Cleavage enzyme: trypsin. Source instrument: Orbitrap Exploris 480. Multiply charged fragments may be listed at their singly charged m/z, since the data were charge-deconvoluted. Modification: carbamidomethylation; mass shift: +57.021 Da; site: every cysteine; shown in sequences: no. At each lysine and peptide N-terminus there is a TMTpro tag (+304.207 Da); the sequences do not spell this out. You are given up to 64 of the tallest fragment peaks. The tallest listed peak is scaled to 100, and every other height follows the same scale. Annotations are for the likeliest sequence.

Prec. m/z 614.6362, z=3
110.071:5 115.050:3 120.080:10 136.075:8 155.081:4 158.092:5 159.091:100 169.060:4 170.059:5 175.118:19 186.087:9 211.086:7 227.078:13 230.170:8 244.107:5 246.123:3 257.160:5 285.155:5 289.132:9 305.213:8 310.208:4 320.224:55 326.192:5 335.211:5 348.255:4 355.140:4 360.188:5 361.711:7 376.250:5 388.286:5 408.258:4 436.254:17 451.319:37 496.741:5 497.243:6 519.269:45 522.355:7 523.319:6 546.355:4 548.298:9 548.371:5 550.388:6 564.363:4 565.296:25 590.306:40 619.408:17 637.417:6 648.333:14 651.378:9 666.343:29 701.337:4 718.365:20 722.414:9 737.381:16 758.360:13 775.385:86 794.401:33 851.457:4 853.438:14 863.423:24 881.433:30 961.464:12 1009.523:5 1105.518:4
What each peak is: y(1)+ +R (175.118); y(5)+ (519.269); y(6)+ +A (590.306); y(7)+ +Q (718.365); y(8)+ +G (775.385); y(9)+ +W (961.464); y(11)+ +GS (1105.518); b(3)+ +M(+15.99)DV (666.343); b(4)+ +A (737.381); b(5)+ +G (794.401); b(6)+ +S (881.433); y(1)-NH3+ (158.092); y(2)-NH3+ (289.132); y(7)-NH3+ (701.337); y(8)-NH3+ (758.360); b(3)-H2O+ (648.333); b(6)-H2O+ (863.423); a(6)+ (853.438); int GG (115.050); int GQ (186.087); int WG (244.107); int AGGV (285.155); immonium W (159.091); tag ion (305.213)
Peptide candidates:
1) M(+15.99)DVAGSWGQAGGVMR (confidence 99%)
Modified residues: oxidation on M1
Molecular formula: C71[13C]7H125N21[15N]2O24S2
Explained intensity: 61%
Observed mass: 1840.887 Da
Order taken from the database: M1-V3, G11-M14